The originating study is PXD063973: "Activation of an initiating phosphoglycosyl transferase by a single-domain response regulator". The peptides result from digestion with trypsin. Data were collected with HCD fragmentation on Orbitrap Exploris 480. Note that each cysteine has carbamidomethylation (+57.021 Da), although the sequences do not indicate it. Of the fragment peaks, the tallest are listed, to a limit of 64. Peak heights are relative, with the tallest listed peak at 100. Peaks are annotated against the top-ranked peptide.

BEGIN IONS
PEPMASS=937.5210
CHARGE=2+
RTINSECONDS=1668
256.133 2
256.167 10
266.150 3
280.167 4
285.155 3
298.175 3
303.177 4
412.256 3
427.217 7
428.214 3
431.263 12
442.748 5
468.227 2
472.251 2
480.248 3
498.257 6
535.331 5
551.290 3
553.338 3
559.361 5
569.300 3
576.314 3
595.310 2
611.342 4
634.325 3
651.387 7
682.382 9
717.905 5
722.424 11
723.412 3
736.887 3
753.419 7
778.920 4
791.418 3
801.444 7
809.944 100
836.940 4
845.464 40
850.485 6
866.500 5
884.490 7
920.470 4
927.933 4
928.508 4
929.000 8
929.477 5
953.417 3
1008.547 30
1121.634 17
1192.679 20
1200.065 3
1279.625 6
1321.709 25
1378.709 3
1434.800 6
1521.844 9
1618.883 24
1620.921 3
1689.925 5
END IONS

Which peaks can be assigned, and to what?
* 431.263 = y4
* 559.361 = y5
* 722.424 = y6
* 850.485 = y7
* 1008.547 = y9
* 1121.634 = y10
* 1192.679 = y11
* 1321.709 = y12
* 1434.800 = y13
* 717.905 = y13++
* 1521.844 = y14
* 1618.883 = y15
* 809.944 = y15++
* 1689.925 = y16
* 845.464 = y16++
* 256.167 = b3
* 553.338 = b6
* 682.382 = b7
* 753.419 = b8
* 866.500 = b9
* 801.444 = y15-NH3++
* 836.940 = y16-NH3++
* 535.331 = b6-H2O
* 928.508 = prec-H2O++
* 929.000 = prec-NH3++
* 256.133 = int APS
* 280.167 = int PSI-H2O
* 285.155 = int GQV
* 298.175 = int PSI
* 427.217 = int PSIE
* 498.257 = int PSIEA
* 611.342 = int PSIEAL

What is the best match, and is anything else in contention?
AIAPSIEALASQYKGQVK (confidence 99%)

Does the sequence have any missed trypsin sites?
Missed sites: 1, after K14.

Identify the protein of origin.
Thioredoxin (trx, Q1D902), residues 39 to 56.